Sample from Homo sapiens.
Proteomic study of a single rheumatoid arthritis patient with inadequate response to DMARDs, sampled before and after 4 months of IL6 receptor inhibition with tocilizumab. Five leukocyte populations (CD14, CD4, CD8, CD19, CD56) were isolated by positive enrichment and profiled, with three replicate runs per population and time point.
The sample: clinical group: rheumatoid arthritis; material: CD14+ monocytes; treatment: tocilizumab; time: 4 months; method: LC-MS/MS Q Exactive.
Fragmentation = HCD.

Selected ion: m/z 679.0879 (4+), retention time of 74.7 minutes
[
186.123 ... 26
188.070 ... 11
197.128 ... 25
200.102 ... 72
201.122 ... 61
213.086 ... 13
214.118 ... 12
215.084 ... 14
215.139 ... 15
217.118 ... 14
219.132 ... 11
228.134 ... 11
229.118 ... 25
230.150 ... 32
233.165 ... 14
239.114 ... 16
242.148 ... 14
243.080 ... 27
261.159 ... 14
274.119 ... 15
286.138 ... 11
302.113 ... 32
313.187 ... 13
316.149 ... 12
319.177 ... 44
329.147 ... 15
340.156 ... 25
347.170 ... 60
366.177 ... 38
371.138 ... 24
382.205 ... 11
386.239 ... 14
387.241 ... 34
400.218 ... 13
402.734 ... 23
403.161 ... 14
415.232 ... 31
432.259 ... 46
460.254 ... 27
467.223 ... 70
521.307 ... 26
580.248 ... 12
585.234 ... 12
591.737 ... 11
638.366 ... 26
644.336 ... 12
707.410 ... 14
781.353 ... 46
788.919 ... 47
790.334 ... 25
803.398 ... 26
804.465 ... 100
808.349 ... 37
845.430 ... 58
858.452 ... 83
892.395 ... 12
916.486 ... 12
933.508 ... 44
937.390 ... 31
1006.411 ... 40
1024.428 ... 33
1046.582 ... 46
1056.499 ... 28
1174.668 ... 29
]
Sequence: VEHTPDEESIDWTKIEPSVNFLK (secure, 99%)
Formula: C122H185N29O41; Error: -2.1 ppm; Protein: Vesicular integral-membrane protein VIP36 (LMAN2, Q12907); Protein positions: 278-300; Species: Homo sapiens
Annotation: y4 (521.307), y4(2+) (261.159), y6 +SV (707.410), y7 +P (804.465), y7(2+) (402.734), y8 +E (933.508), y9 +I (1046.582), y10 +K (1174.668), y11(2+) +T (638.366), y13(2+) +DW (788.919), b2 +VE (229.118), b3 +H (366.177), b4 +T (467.223), b6(2+) +PD (340.156), b7 +E (808.349), b8 +E (937.390), b9 +S (1024.428), y8-NH3 (916.486), b7-H2O (790.334), b9-H2O (1006.411), a2 (201.122), internal VN-CO (186.123), internal PD (213.086), internal VN (214.118), internal TK (230.150), internal HT (239.114), internal DW-CO (274.119), internal DW (302.113), internal SID (316.149), internal DWT (403.161)